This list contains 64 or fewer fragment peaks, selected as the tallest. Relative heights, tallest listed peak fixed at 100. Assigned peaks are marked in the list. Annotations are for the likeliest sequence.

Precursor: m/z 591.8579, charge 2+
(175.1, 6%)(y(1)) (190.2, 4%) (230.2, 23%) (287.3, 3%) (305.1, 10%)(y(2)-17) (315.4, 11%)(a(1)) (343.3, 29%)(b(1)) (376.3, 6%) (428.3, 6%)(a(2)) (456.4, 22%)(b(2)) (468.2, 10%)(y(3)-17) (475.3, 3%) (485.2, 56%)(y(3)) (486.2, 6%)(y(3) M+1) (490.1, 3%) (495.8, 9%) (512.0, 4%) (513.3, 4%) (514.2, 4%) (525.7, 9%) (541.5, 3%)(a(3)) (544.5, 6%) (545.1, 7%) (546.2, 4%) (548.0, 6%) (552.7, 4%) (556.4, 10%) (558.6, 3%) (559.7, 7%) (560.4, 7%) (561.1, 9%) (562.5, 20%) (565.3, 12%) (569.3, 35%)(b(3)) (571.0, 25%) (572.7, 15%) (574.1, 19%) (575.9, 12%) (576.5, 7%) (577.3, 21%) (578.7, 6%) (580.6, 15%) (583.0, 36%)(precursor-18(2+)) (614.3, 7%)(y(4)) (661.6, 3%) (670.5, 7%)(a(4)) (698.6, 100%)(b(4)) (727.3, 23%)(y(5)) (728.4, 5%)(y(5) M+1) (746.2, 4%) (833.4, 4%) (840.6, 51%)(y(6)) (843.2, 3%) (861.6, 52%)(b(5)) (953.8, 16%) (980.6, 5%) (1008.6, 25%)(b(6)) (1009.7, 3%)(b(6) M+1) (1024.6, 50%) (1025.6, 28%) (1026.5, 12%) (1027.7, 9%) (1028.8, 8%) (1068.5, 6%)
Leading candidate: [+229.1629]-LLIEYFR 99%
Chemical formula: C55[13C]4H92N11[15N]O13
Monoisotopic mass: 1181.7011 Da
Matched intensity: 53%
Backbone bonds with an ion: 6 of 6
Source protein: Protein-glutamine gamma-glutamyltransferase 2 (TGM2, P21980)
Residues: 311-317
Observed mass: 1181.701 Da
Cleavage: one end was not made by the enzyme
Order taken from the database: none

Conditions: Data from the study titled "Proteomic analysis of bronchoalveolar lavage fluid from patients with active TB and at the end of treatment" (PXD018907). This one is from Homo sapiens. Recorded for this sample: material: bronchoalveolar lavage fluid supernatant; mixed groups: active TB pretreatment and end of treatment in one TMT set; extract: albumin and IgG depleted, C18 StageTip fractionated peptides; fraction: fraction 7. Peptides were produced with trypsin as the protease. The measurements used Orbitrap Fusion Lumos as the mass spectrometer and CID for fragmentation. Expect fragment mass errors of up to 0.5 m/z.